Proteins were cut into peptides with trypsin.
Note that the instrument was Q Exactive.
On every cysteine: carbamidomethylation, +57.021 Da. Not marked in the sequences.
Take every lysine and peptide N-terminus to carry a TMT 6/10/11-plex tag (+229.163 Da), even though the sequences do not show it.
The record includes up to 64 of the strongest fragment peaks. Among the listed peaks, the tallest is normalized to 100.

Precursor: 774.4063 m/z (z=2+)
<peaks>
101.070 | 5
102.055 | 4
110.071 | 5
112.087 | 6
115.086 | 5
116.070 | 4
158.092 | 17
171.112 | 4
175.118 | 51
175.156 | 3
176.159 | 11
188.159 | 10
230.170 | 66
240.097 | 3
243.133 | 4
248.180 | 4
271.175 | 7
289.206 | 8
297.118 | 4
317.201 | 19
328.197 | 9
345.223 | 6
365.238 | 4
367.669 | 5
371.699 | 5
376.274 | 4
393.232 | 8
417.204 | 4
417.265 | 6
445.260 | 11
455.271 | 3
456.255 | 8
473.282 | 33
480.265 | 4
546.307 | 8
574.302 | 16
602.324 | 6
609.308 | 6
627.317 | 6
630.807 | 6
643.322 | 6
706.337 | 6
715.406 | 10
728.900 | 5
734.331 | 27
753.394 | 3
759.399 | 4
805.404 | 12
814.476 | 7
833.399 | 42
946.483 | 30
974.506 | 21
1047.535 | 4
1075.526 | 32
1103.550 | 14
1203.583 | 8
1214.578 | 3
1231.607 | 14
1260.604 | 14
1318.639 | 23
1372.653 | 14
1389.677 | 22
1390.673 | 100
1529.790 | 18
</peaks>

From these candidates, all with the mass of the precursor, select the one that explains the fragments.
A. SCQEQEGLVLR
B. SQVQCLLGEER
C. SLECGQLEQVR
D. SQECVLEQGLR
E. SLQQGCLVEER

Select D (SQECVLEQGLR).

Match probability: 0.99
Matched peaks: Q immonium (101.070); E immonium (102.055); R-NH3 immonium (112.087); y1-NH3 (158.092); internal GL (171.112); y1 (175.118); intact tag (230.170); internal LE (243.133); y2-NH3 (271.175); a1 (289.206); b1 (317.201); y3-NH3 (328.197); y3 (345.223); a2 (417.265); b2 (445.260); y4-H2O (455.271); y4-NH3 (456.255); y4 (473.282); a3 (546.307); b3 (574.302); y5 (602.324); a4 (706.337); y6 (715.406); b4 (734.331); a5 (805.404); y7 (814.476); b5 (833.399); b6 (946.483); y8 (974.506); a7 (1047.535); b7 (1075.526); y9 (1103.550); b8 (1203.583); y10-NH3 (1214.578); y10 (1231.607); b9 (1260.604)